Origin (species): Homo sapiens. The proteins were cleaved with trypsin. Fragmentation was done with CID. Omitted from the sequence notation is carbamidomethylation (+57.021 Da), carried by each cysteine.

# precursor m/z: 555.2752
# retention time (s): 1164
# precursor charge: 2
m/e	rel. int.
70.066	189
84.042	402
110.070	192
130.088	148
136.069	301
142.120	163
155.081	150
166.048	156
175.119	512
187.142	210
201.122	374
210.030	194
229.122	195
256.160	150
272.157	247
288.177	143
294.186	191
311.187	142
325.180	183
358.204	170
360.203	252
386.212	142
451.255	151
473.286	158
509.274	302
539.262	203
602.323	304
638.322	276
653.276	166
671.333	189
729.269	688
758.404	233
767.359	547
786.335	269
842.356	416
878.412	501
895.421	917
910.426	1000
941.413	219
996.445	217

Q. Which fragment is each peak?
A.
130.088,y1-NH3
187.142,a2
294.186,y2
509.274,y4
638.322,y5
767.359,y6
895.421,y7
996.445,y8

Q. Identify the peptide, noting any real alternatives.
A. LTQEETNFK, probability 0.99